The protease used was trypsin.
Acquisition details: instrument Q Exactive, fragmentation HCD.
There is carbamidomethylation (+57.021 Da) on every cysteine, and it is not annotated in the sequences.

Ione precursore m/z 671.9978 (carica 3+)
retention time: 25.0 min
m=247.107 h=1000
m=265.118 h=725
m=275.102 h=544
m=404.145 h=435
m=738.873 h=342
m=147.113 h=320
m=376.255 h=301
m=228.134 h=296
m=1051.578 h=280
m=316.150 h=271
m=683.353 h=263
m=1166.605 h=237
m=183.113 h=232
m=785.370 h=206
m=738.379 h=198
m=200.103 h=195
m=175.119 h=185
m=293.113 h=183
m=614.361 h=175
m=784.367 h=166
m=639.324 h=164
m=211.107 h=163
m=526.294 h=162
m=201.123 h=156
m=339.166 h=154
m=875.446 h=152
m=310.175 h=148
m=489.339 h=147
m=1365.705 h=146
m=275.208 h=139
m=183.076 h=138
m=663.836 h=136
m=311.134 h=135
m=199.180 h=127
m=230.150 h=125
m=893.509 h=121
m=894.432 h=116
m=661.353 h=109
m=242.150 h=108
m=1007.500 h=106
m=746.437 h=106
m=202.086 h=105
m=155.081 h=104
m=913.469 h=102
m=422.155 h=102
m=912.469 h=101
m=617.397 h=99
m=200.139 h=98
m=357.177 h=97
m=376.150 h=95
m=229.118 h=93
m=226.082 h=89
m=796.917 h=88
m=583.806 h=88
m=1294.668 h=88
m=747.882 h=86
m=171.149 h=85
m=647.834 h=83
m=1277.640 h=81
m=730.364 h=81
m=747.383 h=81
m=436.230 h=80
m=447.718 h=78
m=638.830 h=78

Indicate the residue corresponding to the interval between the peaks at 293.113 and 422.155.
That is a gap of 129.042, so it matches glutamate (E) (residue mass 129.043).

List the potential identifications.
EYEVQAQDGTFEQITKK
P(correct): 0.99

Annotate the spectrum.
y1 = 147.113 | internal QA = 200.103 | internal VQ-28 = 200.139 | internal EV-28 = 201.123 | internal EV-18 = 211.107 | internal VQ = 228.134 | internal EV = 229.118 | internal TK = 230.150 | internal QI = 242.150 | a2 = 265.118 | b2-18 = 275.102 | y2 = 275.208 | b2 = 293.113 | internal EVQ-18 = 339.166 | internal EVQ = 357.177 | y3 = 376.255 | b3-18 = 404.145 | b3 = 422.155 | y4 = 489.339 | y9^2 = 526.294 | y10^2 = 583.806 | y5 = 617.397 | y11-18^2 = 638.830 | y11-17^2 = 639.324 | y11^2 = 647.834 | y12^2 = 683.353 | y13-18^2 = 738.379 | y13-17^2 = 738.873 | y6 = 746.437 | y13^2 = 747.383 | y13^2 iso1 = 747.882 | y14^2 = 796.917 | y7 = 893.509 | y9 = 1051.578 | y10 = 1166.605 | y11-17 = 1277.640 | y11 = 1294.668 | y12 = 1365.705

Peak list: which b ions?
b2 and b3.

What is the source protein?
Small ribosomal subunit protein uS2 (rpsB, B6EK57), residues 116 to 132.

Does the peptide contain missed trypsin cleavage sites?
The enzyme failed to cut after K16, giving a count of 1.

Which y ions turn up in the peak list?
y1, y2, y3, y4, y5, y6, y7, y9, y10, y11, y12, y13 and y14.